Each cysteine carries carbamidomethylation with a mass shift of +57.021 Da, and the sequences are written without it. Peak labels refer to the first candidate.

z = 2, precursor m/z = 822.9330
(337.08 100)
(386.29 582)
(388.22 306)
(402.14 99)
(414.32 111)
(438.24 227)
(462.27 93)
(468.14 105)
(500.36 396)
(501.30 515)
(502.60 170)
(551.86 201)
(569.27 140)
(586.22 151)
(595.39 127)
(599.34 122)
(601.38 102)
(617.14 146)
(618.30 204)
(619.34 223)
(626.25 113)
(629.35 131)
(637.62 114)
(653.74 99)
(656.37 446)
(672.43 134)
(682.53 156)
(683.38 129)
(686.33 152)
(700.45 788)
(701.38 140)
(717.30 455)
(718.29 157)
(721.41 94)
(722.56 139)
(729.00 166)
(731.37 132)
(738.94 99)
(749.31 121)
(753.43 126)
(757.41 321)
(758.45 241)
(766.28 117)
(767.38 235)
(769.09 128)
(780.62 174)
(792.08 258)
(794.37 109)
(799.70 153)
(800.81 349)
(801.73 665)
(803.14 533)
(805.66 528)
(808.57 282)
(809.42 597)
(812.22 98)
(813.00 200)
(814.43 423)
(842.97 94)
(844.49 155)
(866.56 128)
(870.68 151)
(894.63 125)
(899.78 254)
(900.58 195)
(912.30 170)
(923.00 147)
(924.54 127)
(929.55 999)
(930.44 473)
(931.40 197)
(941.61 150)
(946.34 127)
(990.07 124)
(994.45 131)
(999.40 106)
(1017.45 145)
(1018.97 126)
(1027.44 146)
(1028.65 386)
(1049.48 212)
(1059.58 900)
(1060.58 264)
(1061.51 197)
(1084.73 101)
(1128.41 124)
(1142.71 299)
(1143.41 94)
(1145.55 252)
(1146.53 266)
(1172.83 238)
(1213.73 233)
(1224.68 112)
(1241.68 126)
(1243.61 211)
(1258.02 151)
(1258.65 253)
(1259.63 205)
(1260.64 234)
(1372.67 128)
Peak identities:
- 386.29: y(4)
- 500.36: y(5) +N
- 599.34: y(6) +V
- 656.37: y(7) +G
- 757.41: y(8) +T
- 1059.58: y(11) +CAA
- 1243.61: y(13) +AI
- 402.14: b(4)
- 1145.55: b(12)
- 569.27: b(6)-NH3
- 1241.68: b(13)-H2O
- 1060.58: y(11)+i
Best candidate: TTAQAICAATGVNPAAK [confident]
Elemental formula: C68H117N21O24S | Calculated monoisotopic mass: 1643.8301 Da | Mass error: +13.0 ppm | Backbone bonds with an ion: 7 of 16 | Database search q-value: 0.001

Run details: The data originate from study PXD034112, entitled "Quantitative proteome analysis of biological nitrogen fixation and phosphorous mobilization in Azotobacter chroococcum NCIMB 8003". The sample: organism: Azotobacter chroococcum; strain: NCIMB 8003; material: cells. Peptides were produced with trypsin as the protease. Instrument used: Orbitrap Fusion. Fragmentation used: CID. Fragments were measured at unit resolution, so match them within 0.5 m/z.